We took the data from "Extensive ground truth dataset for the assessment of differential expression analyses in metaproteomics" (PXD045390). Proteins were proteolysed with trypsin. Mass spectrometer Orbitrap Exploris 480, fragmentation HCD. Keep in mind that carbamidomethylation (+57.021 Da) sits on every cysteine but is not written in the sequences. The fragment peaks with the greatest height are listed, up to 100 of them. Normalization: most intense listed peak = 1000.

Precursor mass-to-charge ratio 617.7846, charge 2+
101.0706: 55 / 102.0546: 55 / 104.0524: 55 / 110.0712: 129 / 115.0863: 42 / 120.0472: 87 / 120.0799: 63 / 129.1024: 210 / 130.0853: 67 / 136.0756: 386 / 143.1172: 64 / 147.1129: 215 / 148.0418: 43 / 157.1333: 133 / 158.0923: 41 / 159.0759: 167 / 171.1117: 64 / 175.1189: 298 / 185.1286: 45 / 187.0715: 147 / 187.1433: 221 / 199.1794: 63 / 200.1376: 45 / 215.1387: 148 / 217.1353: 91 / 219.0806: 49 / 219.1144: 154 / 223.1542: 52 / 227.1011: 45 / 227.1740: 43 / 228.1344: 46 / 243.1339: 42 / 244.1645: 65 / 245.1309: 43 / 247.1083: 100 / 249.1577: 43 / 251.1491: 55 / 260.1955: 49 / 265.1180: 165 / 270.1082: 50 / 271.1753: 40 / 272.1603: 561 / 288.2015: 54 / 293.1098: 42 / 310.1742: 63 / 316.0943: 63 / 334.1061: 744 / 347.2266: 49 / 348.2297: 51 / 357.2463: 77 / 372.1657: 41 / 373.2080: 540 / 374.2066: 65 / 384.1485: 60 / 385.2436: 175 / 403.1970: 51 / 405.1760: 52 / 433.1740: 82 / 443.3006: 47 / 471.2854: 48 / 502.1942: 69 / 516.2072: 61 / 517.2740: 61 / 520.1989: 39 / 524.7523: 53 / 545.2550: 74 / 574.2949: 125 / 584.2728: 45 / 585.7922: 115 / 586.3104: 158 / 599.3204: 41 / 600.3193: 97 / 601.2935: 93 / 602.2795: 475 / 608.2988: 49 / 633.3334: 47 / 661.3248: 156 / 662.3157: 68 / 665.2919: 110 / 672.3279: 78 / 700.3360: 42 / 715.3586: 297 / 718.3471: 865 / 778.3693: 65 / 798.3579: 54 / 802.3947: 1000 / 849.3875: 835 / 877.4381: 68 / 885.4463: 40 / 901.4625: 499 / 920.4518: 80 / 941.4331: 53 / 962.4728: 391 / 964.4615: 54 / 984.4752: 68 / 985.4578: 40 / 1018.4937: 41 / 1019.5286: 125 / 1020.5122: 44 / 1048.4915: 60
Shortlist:
1) DAM[Oxidation]VSLGGDPEK 99%
Mods: oxidation on M3
Theoretical neutral mass: 1233.5547 Da
Mass error: -0.1 ppm
Share of listed intensity explained: 37%
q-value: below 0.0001
Matched peaks: 147.11 y1 | 373.21 y3 | 545.26 y5 | 602.28 y6 | 715.36 y7 | 802.39 y8 | 901.46 y9 | 1048.49 y10 | 524.75 y10++ | 187.07 b2 | 334.11 b3 | 433.17 b4 | 129.10 y1-H2O | 130.09 y1-NH3 | 584.27 y6-H2O | 270.11 b3-CH4SO | 316.09 b3-H2O | 502.19 b5-H2O | 798.36 b9-CH4SO | 159.08 a2 | 228.13 int LGG | 102.05 imm(E) | 104.05 imm(M)
Probably co-isolated: TGIIMGSGGPSTR [z=2] - 175.12 y1 | 272.16 b3 | 385.24 b4 | 517.27 y5 | 574.29 y6 | 661.32 y7 | 718.35 y8 | 849.39 y9 | 962.47 y10